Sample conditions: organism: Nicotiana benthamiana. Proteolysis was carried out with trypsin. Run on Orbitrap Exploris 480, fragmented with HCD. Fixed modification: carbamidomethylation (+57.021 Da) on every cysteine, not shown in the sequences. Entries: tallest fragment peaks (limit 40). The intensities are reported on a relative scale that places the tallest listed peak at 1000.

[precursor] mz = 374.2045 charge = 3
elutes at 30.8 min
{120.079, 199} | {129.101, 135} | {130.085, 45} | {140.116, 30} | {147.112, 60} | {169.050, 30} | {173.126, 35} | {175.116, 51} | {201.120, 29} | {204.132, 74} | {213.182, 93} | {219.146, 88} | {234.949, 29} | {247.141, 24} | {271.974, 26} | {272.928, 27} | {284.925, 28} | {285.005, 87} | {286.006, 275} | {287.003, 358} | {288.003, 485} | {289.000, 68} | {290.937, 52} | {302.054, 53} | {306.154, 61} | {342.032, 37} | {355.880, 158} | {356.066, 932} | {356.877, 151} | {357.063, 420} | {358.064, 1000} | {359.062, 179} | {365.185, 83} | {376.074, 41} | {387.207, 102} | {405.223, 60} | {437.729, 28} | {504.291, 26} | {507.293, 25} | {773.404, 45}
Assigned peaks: 120.079 (F immonium), 129.101 (y1-H2O), 387.207 (y7 2+), 219.146 (a2), 204.132 (y2), 147.112 (y1), 130.085 (y1-NH3), 773.404 (y7), 437.729 (y8 2+), 247.141 (b2)
Rank 1: FVTPQKTDGK
Confidence: 90%
Chemical formula: C50H81N13O16
Error: -0.7 ppm
Explained intensity: 14%
Cleavages seen: 4 of 9
Measured neutral mass: 1119.592 Da